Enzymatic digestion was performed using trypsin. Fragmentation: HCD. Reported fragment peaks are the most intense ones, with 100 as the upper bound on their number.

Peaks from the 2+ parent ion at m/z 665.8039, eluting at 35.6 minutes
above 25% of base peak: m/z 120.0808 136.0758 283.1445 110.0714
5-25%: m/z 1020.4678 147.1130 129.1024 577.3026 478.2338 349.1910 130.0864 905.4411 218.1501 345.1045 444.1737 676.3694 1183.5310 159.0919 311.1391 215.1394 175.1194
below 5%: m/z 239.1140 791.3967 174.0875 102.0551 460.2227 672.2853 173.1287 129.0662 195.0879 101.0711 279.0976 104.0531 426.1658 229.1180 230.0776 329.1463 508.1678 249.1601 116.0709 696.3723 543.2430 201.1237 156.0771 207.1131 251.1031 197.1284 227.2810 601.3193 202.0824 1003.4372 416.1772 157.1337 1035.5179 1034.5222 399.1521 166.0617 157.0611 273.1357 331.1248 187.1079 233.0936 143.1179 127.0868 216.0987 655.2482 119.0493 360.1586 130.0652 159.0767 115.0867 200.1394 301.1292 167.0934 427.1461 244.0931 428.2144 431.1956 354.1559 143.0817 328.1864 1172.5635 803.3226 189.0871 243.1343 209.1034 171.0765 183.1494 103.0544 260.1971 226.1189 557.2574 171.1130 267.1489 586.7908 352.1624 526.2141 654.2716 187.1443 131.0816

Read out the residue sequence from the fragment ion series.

Neutral mass 1329.593 Da (precursor m/z 665.8039, 2+).

y ladder as read from the C-terminus, with water plus a proton (19.018) as the base:
y1 147.1130: +128.0952 = K
y2 218.1501: +71.0371 = A
y3 349.1910: +131.0409 = M
y4 478.2338: +129.0428 = E
y5 577.3026: +99.0688 = V
y6 676.3694: +99.0668 = V
y7 791.3967: +115.0273 = D
y8 905.4411: +114.0444 = N
y9 1020.4678: +115.0267 = D
y10 1183.5310: +163.0632 = Y
MH+ minus the last y ion: 147.07 = F

The b-ion series, read from the N-terminus, with a start of 1.007 (one proton):
b2 311.1391: +310.1318 = possibly F + Y (order not shown)
b3 426.1658: +115.0267 = D

The spectrum is assigned to FYDNDVVEMAK, calculated mass 1329.591 Da.

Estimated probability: 0.99
Identified fragments: 102.0551 immonium E, 104.0531 immonium M, 120.0808 immonium F, 129.1024 y(1)-H2O, 130.0864 y(1)-NH3, 136.0758 immonium Y, 147.1130 y(1), 200.1394 y(2)-H2O, 201.1237 y(2)-NH3, 202.0824 DN-CO internal, 218.1501 y(2), 229.1180 VE internal, 230.0776 DN internal, 251.1031 YD-CO internal, 279.0976 YD internal, 283.1445 a(2), 311.1391 b(2), 328.1864 VVE internal, 329.1463 NDV internal, 345.1045 DND internal, 349.1910 y(3), 360.1586 VEM internal, 426.1658 b(3), 428.2144 NDVV internal, 431.1956 VEMA internal, 444.1737 DNDV internal, 460.2227 y(4)-H2O, 478.2338 y(4), 508.1678 YDND internal, 577.3026 y(5), 676.3694 y(6), 791.3967 y(7), 905.4411 y(8), 1003.4372 y(9)-NH3, 1020.4678 y(9), 1183.5310 y(10)